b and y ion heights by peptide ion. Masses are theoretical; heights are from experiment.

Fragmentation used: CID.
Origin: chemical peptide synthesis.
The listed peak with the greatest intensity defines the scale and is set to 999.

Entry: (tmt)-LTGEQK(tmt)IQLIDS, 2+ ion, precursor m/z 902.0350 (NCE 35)
343.254	30	b1
444.302	30	b2
558.345	100	b6^2
614.887	130	b7^2
630.366	80	b4
678.916	460	b8^2
680.388	10	y10^2
688.388	10	y6
735.458	569	b9^2
758.425	30	b5
792.000	679	b10^2
849.514	999	b11^2
1045.646	40	y7
1115.682	40	b6
1173.704	50	y8
1228.767	60	b7
1302.747	20	y9
1356.825	20	b8
1359.768	40	y10
1460.816	50	y11
1469.909	10	b9

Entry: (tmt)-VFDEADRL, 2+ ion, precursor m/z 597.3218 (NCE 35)
288.203	611	y2
302.158	19	y5^2
329.239	185	b1
403.230	19	y3
474.267	389	y4
476.307	130	b2
531.775	462	b7^2
591.334	999	b3
603.310	426	y5
718.337	92	y6
720.377	351	b4
791.414	130	b5
865.405	204	y7
906.441	740	b6

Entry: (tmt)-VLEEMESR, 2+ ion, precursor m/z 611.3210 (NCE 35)
175.119	10	y1
261.621	10	y4^2
262.151	639	y2
329.239	140	b1
391.194	10	y3
442.323	90	b2
522.234	270	y4
571.365	230	b3
651.277	220	y5
700.408	410	b4
780.319	80	y6
831.448	210	b5
893.403	290	y7
960.491	999	b6
1047.523	140	b7

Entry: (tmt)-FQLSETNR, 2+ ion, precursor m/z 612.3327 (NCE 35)
175.119	80	y1
289.162	40	y2
303.646	20	y5^2
360.188	10	y6^2
377.239	390	b1
390.210	789	y3
424.217	20	y7^2
505.297	619	b2
519.252	130	y4
606.284	350	y5
618.381	250	b3
705.413	410	b4
719.368	340	y6
834.456	999	b5
847.427	490	y7
935.504	250	b6
1049.547	440	b7

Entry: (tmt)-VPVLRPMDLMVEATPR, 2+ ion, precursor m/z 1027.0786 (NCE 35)
329.239	90	b1
426.291	70	b2
444.257	130	y4
525.360	40	b3
569.336	50	b8^2
573.299	20	y5
625.878	10	b9^2
638.444	40	b4
672.367	20	y6
691.398	40	b10^2
740.933	30	b11^2
764.902	20	y13^2
794.545	80	b5
803.408	30	y7
805.454	120	b12^2
814.437	20	y14^2
840.973	70	b13^2
862.963	140	y15^2
891.598	100	b6
916.492	999	y8
940.023	30	b15^2
1137.665	969	b8
1250.749	20	b9
1259.612	240	y11
1381.790	20	b10
1480.858	30	b11
1609.901	200	b12
1680.938	30	b13
1724.919	20	y15
1781.985	30	b14
1879.038	20	b15

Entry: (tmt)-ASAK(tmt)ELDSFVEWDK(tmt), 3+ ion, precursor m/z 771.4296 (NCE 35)
301.207	20	b1
376.276	380	y1
408.771	10	b4^2
459.276	50	b3
473.292	160	b5^2
491.303	100	y2
529.834	110	b6^2
570.300	30	y7^2
587.348	999	b7^2
627.814	40	y8^2
630.864	100	b8^2
677.382	260	y3
684.356	160	y9^2
704.398	400	b9^2
748.877	190	y10^2
753.932	280	b10^2
806.425	210	y4
816.534	20	b4
818.453	509	b11^2
905.493	110	y5
911.493	70	b12^2
927.506	40	y11^2
945.577	70	b5
963.025	20	y12^2
969.006	400	b13^2
1006.541	70	y13^2
1052.561	40	y6
1058.661	10	b6
1139.593	410	y7
1173.688	40	b7
1254.620	40	y8
1367.704	30	y9
1407.788	10	b9

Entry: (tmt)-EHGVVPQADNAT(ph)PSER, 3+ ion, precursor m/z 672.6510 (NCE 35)
248.639	20	b2^2
277.150	20	b3^2
326.684	90	b4^2
335.134	10	y5^2
359.213	20	b1
376.219	120	b5^2
424.745	20	b6^2
485.187	10	y8^2
488.246	280	y4
496.272	20	b2
524.293	80	b8^2
553.293	40	b3
581.806	80	b9^2
584.735	190	y10^2
633.262	999	y11^2
638.828	80	b10^2
652.362	180	b4
682.796	30	y12^2
740.297	40	y6
751.430	689	b5
764.853	10	b12^2
854.340	40	y7
921.417	20	b15^2
969.367	60	y8
976.541	10	b7
1040.404	50	y9
1265.516	80	y11

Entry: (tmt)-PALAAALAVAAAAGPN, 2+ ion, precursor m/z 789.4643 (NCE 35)
230.114	70	y2
358.172	260	y4
398.260	30	b2
429.209	330	y5
500.246	220	y6
511.344	50	b3
571.283	250	y7
582.381	10	b4
653.418	40	b5
670.352	130	y8
724.456	150	b6
741.389	430	y9
837.540	80	b7
854.473	50	y10
908.577	200	b8
996.547	100	y12
1007.645	480	b9
1067.584	40	y13
1078.682	509	b10
1149.719	629	b11
1220.756	999	b12
1348.815	40	b14

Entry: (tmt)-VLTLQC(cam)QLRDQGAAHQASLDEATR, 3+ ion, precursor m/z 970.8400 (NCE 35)
329.239	154	b1
431.717	77	y8^2
442.323	154	b2
476.246	692	y4
591.273	154	y5
656.454	154	b4
671.397	154	b9^2
727.853	307	y14^2
728.911	768	b10^2
784.513	538	b5
785.366	230	y15^2
791.389	154	y7
792.940	230	b11^2
821.451	230	b12^2
856.969	461	b13^2
862.427	307	y8
863.417	538	y16^2
892.488	538	b14^2
919.959	461	y17^2
944.544	999	b6
961.017	154	b15^2
990.485	154	y9
1025.047	307	b16^2
1060.565	77	b17^2
1064.003	154	y19^2
1072.602	230	b7
1104.081	154	b18^2
1127.544	461	y10
1160.623	230	b19^2
1185.686	230	b8
1198.581	77	y11
1218.137	922	b20^2
1235.099	384	y22^2
1269.618	77	y12
1282.658	461	b21^2
1291.641	922	y23^2
1318.177	154	b22^2
1341.787	538	b9
1368.700	538	b23^2
1454.698	307	y14
1456.814	154	b10
1569.725	77	y15
1712.932	77	b13
1783.969	154	b14

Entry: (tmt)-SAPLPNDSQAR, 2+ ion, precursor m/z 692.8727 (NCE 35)
317.202	260	b1
374.215	10	y3
388.239	390	b2
394.188	10	y7^2
461.247	999	y4
485.292	30	b3
534.775	20	y10^2
576.274	30	y5
598.376	519	b4
787.369	330	y7
809.472	50	b6
900.453	30	y8
924.499	789	b7
997.506	789	y9
1011.531	40	b8
1068.543	190	y10
1139.589	40	b9
1210.627	90	b10

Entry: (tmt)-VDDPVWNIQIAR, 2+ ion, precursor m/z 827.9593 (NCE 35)
329.239	30	b1
444.266	170	b2
487.299	40	y4
559.292	699	b3
600.383	10	y5
656.345	10	b4
714.426	30	y6
755.414	60	b5
900.505	30	y7
941.493	30	b6
999.573	10	y8
1055.536	40	b7
1096.626	999	y9
1168.620	20	b8
1211.653	150	y10
1296.679	20	b9
1326.680	50	y11
1409.763	10	b10
1480.800	20	b11